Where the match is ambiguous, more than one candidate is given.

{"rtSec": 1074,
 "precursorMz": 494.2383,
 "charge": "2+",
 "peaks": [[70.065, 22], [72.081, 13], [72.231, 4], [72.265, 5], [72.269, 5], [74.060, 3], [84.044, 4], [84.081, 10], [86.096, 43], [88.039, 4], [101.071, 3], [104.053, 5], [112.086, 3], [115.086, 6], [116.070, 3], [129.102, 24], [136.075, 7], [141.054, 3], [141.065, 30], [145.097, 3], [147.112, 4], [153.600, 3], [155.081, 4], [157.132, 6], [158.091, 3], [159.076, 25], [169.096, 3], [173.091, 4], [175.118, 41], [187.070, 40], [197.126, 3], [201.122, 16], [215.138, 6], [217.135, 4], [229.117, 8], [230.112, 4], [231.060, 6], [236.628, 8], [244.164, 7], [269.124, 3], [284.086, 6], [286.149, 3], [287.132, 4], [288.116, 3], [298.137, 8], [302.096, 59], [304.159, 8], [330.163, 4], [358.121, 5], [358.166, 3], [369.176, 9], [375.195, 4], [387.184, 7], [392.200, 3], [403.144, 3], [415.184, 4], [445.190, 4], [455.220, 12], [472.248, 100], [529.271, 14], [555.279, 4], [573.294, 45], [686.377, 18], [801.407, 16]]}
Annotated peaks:
  175.118 y1 +R
  304.159 y2 +E
  375.195 y3 +A
  472.248 y4 +P
  236.628 y4²⁺
  573.294 y5 +T
  686.377 y6 +L
  801.407 y7 +D
  187.070 b2 +AD
  302.096 b3 +D
  415.184 b4 +L
  158.091 y1-NH3
  286.149 y2-H2O
  287.132 y2-NH3
  358.166 y3-NH3
  455.220 y4-NH3
  555.279 y5-H2O
  392.200 y7-H2O²⁺
  284.086 b3-H2O
  159.076 a2
  387.184 a4
  169.096 internal PA
  197.126 internal LT-H2O
  201.122 internal DL-CO
  215.138 internal LT
  229.117 internal DL
  231.060 internal DD
  298.137 internal PAE
  330.163 internal DLT
  445.190 internal DDLT
  70.065 immonium P
  74.060 immonium T
  84.044 immonium E-H2O
  86.096 immonium L/I
  88.039 immonium D
  112.086 immonium R-NH3
Best candidate: ADDLTPAER [confident]
Chemical formula: C40H66N12O17
Theoretical neutral mass: 986.4669 Da
Bonds covered: 7 of 8
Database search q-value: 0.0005
From protein: Putative Peptidase S49, signal peptide peptidase SppA (NITMOv2_0360, A0A0K2G741)
Position in protein: 2-10
Stretches of unproven order: A1-D2

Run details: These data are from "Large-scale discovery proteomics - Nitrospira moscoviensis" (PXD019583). Organism of origin: Nitrospira moscoviensis. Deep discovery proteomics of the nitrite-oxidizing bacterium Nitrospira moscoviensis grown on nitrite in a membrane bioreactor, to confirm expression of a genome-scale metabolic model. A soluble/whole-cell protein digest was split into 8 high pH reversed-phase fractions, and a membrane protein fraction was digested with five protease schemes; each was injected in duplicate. Sample conditions: run type: fraction series; strain: M-1; genome: NZ_CP011801.1; material: cells; medium: NOB mineral salts medium with nitrite; setting: membrane bioreactor, steady state; extract: soluble protein fraction, high pH reversed-phase fractionated; fraction: high pH fraction 1. Digestion was done with trypsin. Acquired on Q Exactive.